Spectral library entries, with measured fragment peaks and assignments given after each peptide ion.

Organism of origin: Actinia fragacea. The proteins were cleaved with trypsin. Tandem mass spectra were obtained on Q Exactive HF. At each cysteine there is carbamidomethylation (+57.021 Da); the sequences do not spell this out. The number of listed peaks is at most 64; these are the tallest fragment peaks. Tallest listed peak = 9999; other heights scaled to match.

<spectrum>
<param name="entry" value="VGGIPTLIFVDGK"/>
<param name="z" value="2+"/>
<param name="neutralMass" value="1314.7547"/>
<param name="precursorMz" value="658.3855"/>
<x>989.5636 299.2068 214.1180 143.1175 565.2959 678.3804 312.1908 200.1387 572.3431 495.2850 786.4367 425.2753 791.4655 157.0968 892.5096 418.2283 294.1805 204.1337 319.1599 199.1069 327.2013 671.4106 397.2798 187.1437 171.1121 971.5563 544.3495 181.0967 228.1340 554.3307 120.0805 129.1019 1216.6853 215.1384 900.4670 603.2823 441.2467 902.4901 147.1123 175.1186 714.3831 643.4153 101.0709 459.2582 899.4636 261.1588 318.1444 175.0710 186.1232 990.4545 374.2413 643.3525 227.1743 225.1594 216.0971 558.3265 716.3719 233.1641 136.0752 547.2806 143.1240 169.0970 473.3084 641.3610</x>
<h>9999 7836 7050 3462 2739 1597 1526 1479 1426 1398 1282 1261 1246 1202 1170 1080 1056 983 918 901 882 852 588 558 512 498 474 456 454 450 444 440 403 396 386 346 343 305 292 288 287 275 268 262 251 244 229 224 217 215 210 208 207 205 204 199 184 178 176 170 166 166 160 158</h>
<ann>"y9" "a4" "b3" "int. GI-CO" "y5" "y6" "int. IPT" "" "int. PTLIF" "y9^2" "" "int. IPTL" "y7" "b2" "y8" "y4" "int. IPT-H2O" "y2" "y3" "int. PT" "b4" "int. PTLIFV" "" "int. TL-CO" "int. GI" "y9-H2O" "" "int. PT-H2O" "int. GGI" "" "imm F" "a2" "y12" "int. TL" "" "" "" "" "y1" "" "" "" "" "" "" "int. IF" "" "" "a3" "" "int. LIF" "" "int. LI" "" "" "" "" "int. IF-CO" "" "y5-H2O" "" "" "int. LIFV" ""</ann>
</spectrum>
Confidence in the match: 0.99

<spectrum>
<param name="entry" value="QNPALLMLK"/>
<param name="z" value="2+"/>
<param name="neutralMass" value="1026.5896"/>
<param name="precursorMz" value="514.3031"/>
<x>785.4921 143.1176 147.1124 670.3243 136.0754 129.1020 120.0807 198.0868 244.1649 201.1229 393.2497 226.0815 225.0975 200.1389 745.4424 632.3604 260.1962 669.3223 101.0711 130.0861 927.4628 395.2645 391.2356 688.4399 504.3193 181.0605 526.3038 159.1125 282.1803 209.0550 243.1080 226.1178 505.2941 617.4044 171.1125 169.0967 183.1125 874.4555 619.3528 323.1337 175.1187 750.3953 213.0864 506.2807 542.8002 394.1705 376.1490 197.1028 141.1019 199.1801 183.1487 159.0911 284.1957 187.1072 187.0708 245.1318 211.1439 244.1286 276.1667 457.2429 858.5263 294.1797 377.1473 228.1338</x>
<h>9999 9862 8295 7192 6689 6430 6401 6118 5703 5698 5551 4873 4333 4069 3779 3733 3679 3615 3559 3540 3449 3401 3364 3310 3286 3264 3249 3242 3200 3161 2968 2946 2910 2888 2863 2844 2391 2295 2280 2276 2247 2223 2187 2146 2082 2046 2042 2019 1963 1914 1911 1837 1813 1733 1705 1655 1636 1631 1593 1581 1567 1511 1460 1398</h>
<ann>"y7" "" "y1" "" "" "y1-H2O" "" "" "" "" "y7^2" "b2-NH3" "b2-H2O" "" "" "" "y2" "" "a1" "y1-NH3" "" "int. PALL" "y3" "y6" "y4" "" "int. PALLM" "" "int. PAL" "" "b2" "" "prec-H2O^2" "y5" "" "" "" "" "b6-H2O" "b3-NH3" "" "b7-H2O" "" "" "" "b4-NH3" "" "" "" "" "" "" "" "" "" "" "" "" "" "" "" "" "" ""</ann>
</spectrum>
Confidence in the match: 0.99

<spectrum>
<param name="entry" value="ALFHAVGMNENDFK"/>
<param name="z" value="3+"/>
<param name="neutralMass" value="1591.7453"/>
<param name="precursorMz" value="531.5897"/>
<x>834.4362 200.1387 104.0529 157.1331 120.0807 862.3980 173.1279 294.1802 199.1800 129.1020 110.0713 696.3800 147.1124 175.1185 833.4330 228.1336 201.1229 285.1336 766.3323 540.2913 136.0754 523.2488 183.1123 356.1709 747.4035 957.5026 306.1856 861.4597 130.0859 618.3638 290.1448 469.2532 210.2713 652.2911 155.1171 226.1175 391.1931 749.3083 185.1275 102.0550 762.3889 504.2763 288.2018 133.0427 617.3597 512.2986 639.3597 187.1432 257.1389 209.1027 227.1747 159.0912 937.3660 409.2078 746.3983 1124.4980 169.1330 113.0709 215.1383 246.1265 954.3889 209.0912 634.2807 173.0917</x>
<h>9999 8290 4370 4279 4199 3886 3725 3674 3462 3444 3335 3020 2795 2729 2634 2605 2442 2390 2181 1980 1966 1802 1710 1686 1629 1622 1483 1462 1460 1452 1380 1349 1307 1261 1260 1230 1199 1108 1090 1083 1051 1012 1011 925 914 889 873 871 823 817 815 781 749 738 721 719 707 663 655 652 647 636 633 630</h>
<ann>"" "" "imm M" "a2" "imm F" "" "" "y2" "" "y1-H2O" "imm H" "b7" "y1" "" "" "" "" "" "y6" "b5" "" "y4" "" "int. FHA" "" "" "" "" "y1-NH3" "" "" "b4" "" "y5" "" "" "y3-H2O" "y6-NH3" "b2" "imm E" "" "" "" "" "" "a5" "b6" "" "" "" "" "" "y8-NH3" "y3" "" "y10" "" "" "" "" "y8" "" "y5-H2O" ""</ann>
</spectrum>
Confidence in the match: 0.99

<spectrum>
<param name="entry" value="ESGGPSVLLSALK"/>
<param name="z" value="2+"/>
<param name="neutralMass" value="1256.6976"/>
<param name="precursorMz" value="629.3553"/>
<x>644.4318 201.1230 927.5848 830.5329 418.2647 136.0754 120.0808 743.5019 223.1066 464.2971 531.3484 147.1124 129.1021 245.1279 1041.6332 256.0919 210.8293 479.1863 102.0550 263.1048 217.1332 944.3547 1007.5061 331.2328 189.0864 175.1185 210.0865 181.0604 296.1959 770.3719 199.0710 173.1283 185.0918 873.3147 1057.4338 171.0760 130.0860 260.1960 578.2528 986.4884 758.2926 497.1982 873.4009 313.1136 101.0711 274.1218 392.1962 385.2430 183.1126 920.4797 645.2100 228.0973 157.0970 750.3743 984.6020 251.1022 217.0815 303.7818 230.1129 272.1592 386.1685 167.0810 157.1332 131.1175</x>
<h>9999 5776 5288 4846 4724 4523 4438 4050 4033 3982 3889 3769 3759 3669 3281 3242 3230 3032 2680 2612 2439 2157 2145 2058 2030 2025 1966 1915 1902 1844 1836 1813 1793 1793 1783 1772 1765 1587 1528 1484 1467 1460 1442 1422 1394 1369 1316 1301 1285 1265 1241 1225 1209 1200 1185 1171 1154 1138 1133 1115 1111 1096 1007 980</h>
<ann>"y6" "int. LS" "y9" "y8" "y4" "" "" "y7" "" "y9^2" "y5" "y1" "y1-H2O" "" "y11" "b3-H2O" "" "" "a1" "" "" "" "" "y3" "a2" "" "" "" "" "" "b2-H2O" "int. LS-CO" "int. PS" "" "" "" "y1-NH3" "y2" "" "" "" "b6-H2O" "" "b4-H2O" "" "" "" "int. LLSA" "int. LS-H2O" "" "" "" "int. PS-CO" "" "y10" "" "b2" "" "" "int. LSA" "" "int. PS-H2O" "" ""</ann>
</spectrum>
Confidence in the match: 0.99

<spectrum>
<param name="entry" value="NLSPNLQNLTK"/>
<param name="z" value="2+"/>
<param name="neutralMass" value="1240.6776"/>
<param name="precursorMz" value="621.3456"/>
<x>157.1331 322.1863 200.1387 228.1336 927.5206 1056.4266 185.1280 1014.5542 927.3829 775.4062 662.3232 826.3362 695.2961 216.0972 533.2812 1025.5011 136.0753 211.1069 464.2656 175.1184 386.2130 1038.4119 129.1021 129.0657 104.0529 566.2537 147.1124 315.1652 938.4680 285.1189 120.0807 1169.5306 437.2139 830.4706 213.0864 102.0550 716.4245 183.1124 475.2853 155.1171 421.1696 603.3430 369.1877 303.1291 185.0912 325.1862 248.1595 212.1019 453.2442 314.1700 101.0711 677.2840 159.0914 211.2040 157.0968 130.0860 420.1863 507.7808 298.1392 240.0973 680.3688 955.4470 258.1082 256.1292</x>
<h>9999 5585 5454 4980 4877 4001 3955 3249 3166 2519 2419 2304 2251 2156 1806 1792 1633 1507 1483 1428 1324 1308 1227 1064 1055 1045 948 948 939 938 892 871 821 814 786 734 727 719 712 686 679 632 632 616 606 566 557 554 554 508 484 481 460 456 452 452 449 444 443 431 398 393 392 391</h>
<ann>"" "" "a2" "b2" "y8" "" "" "y9" "" "" "" "" "" "" "" "" "" "b2-NH3" "y8^2" "" "" "" "y1-H2O" "" "" "" "y1" "b3" "" "" "" "" "" "y7" "" "" "y6" "" "y4" "" "" "y5" "" "" "" "int. PNL" "y2" "" "int. PNLQ" "" "imm Q" "" "" "" "" "y1-NH3" "" "y9^2" "b3-NH3" "" "int. PNLQNL" "" "" ""</ann>
</spectrum>
Confidence in the match: 0.99

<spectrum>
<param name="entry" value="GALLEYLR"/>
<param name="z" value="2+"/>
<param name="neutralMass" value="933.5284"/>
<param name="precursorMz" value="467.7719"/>
<x>120.0808 580.3074 693.3914 450.2477 197.1281 136.0757 147.1124 210.2772 129.1020 215.1386 143.1176 175.1186 129.0658 101.0709 199.1798 133.0603 242.1491 130.0859 294.1803 159.0912 549.3373 805.4393 187.1435 171.1126 451.2650 172.0961 303.7848 123.1168 414.2126 457.2426 763.4676 140.1428 227.1750 692.3446 691.3414 104.0531 806.4738 132.0802 207.1122 283.1425 834.4996 201.1231 432.2368 218.1493 200.1389 301.1851 277.1539 398.1691 358.2125 130.0647 110.0713 249.1596 449.2996 185.1279 690.3597 402.2703 102.0552 187.1073 288.2020 737.3719 662.3508 545.2352 260.1961 282.1798</x>
<h>9999 9965 9550 7353 6713 6225 6161 6098 5419 5253 5239 4265 4167 3955 3842 3794 3608 3393 3259 2810 2773 2510 2486 2142 2123 2102 2081 2043 2042 2040 1898 1805 1777 1763 1759 1742 1719 1711 1701 1695 1618 1594 1592 1590 1501 1496 1474 1457 1445 1404 1396 1356 1339 1305 1301 1277 1255 1222 1207 1150 1128 1088 1080 1069</h>
<ann>"" "y4" "y5" "" "" "imm Y" "" "" "" "" "" "y1" "b2" "a2" "" "" "b3" "" "" "" "" "" "" "" "y3" "" "" "" "" "" "" "" "" "" "" "" "y6" "" "" "" "" "" "" "" "" "" "" "" "" "" "" "" "" "" "" "" "imm E" "" "y2" "" "" "" "" ""</ann>
</spectrum>
Confidence in the match: 0.99